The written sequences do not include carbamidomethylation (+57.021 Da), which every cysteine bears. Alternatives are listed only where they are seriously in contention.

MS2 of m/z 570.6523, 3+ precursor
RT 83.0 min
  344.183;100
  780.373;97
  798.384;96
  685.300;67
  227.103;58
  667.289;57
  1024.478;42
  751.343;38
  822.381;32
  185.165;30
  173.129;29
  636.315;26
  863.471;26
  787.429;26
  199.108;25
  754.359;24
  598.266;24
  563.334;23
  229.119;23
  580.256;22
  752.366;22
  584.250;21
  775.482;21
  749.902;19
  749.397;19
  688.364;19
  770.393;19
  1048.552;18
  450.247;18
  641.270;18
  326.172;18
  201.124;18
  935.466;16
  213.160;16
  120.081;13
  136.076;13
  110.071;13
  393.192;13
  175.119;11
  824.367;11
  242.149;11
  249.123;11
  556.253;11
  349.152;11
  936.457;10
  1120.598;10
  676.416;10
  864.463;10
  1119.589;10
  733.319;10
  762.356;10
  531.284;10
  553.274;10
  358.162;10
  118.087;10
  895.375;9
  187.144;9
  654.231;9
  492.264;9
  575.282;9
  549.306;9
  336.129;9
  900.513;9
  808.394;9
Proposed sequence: VLLGAHALLAN[+0.9840]GSVMSR (secure)
Explained intensity: 21%
Taxon: Homo sapiens
Ion assignments: 110.071 [imm. H], 175.119 [y1], 185.165 [a2], 213.160 [b2], 393.192 [y3], 492.264 [y4], 636.315 [y6], 749.397 [y15^2], 749.902 [y15^2+i], 751.343 [y7], 775.482 [b8], 822.381 [y8], 935.466 [y9], 1048.552 [y10], 1119.589 [y11], 1120.598 [y11+i]

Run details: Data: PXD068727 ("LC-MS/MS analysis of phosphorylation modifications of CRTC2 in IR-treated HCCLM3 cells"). Source organism: Homo sapiens. Experimental condition: strain: HCCLM3; material: cells; treatment: ionizing irradiation; extract: CRTC2 pull-down, tryptic digest. The proteins underwent trypsin digestion. Acquisition details: instrument Orbitrap Eclipse, fragmentation HCD.